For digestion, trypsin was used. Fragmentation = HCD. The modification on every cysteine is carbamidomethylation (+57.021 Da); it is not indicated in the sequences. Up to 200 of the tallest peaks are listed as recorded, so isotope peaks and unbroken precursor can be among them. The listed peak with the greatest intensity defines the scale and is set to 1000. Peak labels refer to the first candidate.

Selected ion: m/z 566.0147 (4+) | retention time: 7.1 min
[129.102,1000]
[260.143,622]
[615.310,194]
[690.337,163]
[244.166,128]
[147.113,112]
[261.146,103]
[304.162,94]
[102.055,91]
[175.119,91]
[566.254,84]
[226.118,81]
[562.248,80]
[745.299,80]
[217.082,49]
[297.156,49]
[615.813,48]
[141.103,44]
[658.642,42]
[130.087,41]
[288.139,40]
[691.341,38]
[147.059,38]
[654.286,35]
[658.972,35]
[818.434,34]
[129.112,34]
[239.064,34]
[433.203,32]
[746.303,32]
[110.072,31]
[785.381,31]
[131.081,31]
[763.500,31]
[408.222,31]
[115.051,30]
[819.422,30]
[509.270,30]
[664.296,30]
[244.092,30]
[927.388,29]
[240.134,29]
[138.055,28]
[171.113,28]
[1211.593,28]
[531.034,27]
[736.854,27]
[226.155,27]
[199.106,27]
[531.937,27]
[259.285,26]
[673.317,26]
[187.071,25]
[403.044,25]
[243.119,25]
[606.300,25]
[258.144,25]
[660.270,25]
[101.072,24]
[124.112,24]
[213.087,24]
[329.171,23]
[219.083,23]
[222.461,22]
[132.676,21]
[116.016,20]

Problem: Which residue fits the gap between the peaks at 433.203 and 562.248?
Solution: The spacing of 129.045 matches glutamate (E), whose residue mass is 129.043.

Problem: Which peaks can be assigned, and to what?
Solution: 175.119 is y1 | 304.162 is y2 | 433.203 is y3 | 562.248 is y4 | 690.337 is y5 | 818.434 is y6 | 509.270 is y8^2 | 615.310 is y10^2 | 658.642 is y17^3 | 288.139 is b2 | 660.270 is b6 | 673.317 is y5-NH3 | 1211.593 is y10-H2O | 606.300 is y10-H2O^2 | 147.059 is a1 | 260.143 is a2 | 244.092 is int. GGE | 101.072 is imm. Q | 102.055 is imm. E | 129.112 is imm. R | 261.146 is a2 isotope | 615.813 is y10^2 isotope | 658.972 is y17^3 isotope | 691.341 is y5 isotope

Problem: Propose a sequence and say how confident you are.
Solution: [+43.0058]-MLGGEEEKDPDAQKKEEER (very strong, 99%)